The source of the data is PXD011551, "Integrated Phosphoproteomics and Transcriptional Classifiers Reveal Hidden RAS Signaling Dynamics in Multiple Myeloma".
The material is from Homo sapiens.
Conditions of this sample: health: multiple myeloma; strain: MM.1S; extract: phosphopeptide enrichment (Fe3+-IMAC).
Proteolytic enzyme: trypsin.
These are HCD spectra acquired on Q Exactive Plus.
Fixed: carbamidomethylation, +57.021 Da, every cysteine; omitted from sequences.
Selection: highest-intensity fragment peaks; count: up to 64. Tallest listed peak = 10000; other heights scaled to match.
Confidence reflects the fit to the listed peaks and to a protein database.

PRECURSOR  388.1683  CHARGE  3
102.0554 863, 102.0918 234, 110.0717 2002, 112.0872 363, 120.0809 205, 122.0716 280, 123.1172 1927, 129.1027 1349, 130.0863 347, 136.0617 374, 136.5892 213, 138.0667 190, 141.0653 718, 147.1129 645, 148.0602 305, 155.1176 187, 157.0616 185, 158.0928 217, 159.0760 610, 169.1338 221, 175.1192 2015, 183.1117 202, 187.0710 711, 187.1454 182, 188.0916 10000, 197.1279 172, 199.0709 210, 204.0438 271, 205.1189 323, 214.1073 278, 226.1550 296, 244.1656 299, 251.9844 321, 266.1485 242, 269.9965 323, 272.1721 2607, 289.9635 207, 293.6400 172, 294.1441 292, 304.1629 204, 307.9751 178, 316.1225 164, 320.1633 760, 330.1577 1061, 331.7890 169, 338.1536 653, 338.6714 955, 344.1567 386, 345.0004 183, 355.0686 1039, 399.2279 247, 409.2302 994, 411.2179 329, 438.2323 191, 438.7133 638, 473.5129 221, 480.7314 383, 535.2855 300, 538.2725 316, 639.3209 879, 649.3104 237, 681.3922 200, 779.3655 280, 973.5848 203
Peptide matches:
1. NES[Phospho]LTEHPR | near certain, 99%
PTMs: phosphorylation on S3 | Molecular formula: C44H72N15O20P | Matched intensity: 28% | Bond coverage: 5 of 8 | Source protein: Protein SCAF11 (SCAF11, Q99590) | Protein's organism: Homo sapiens | Measured neutral mass: 1161.483 Da
Matched peaks: 102.0554: imm E | 110.0717: imm H | 112.0872: imm R-NH3 | 136.5892: y2++ | 158.0928: y1-NH3 | 175.1192: y1 | 205.1189: y3++ | 272.1721: y2 | 320.1633: y5++ | 409.2302: y3 | 411.2179: y7-H3PO4++ | 538.2725: y4 | 639.3209: y5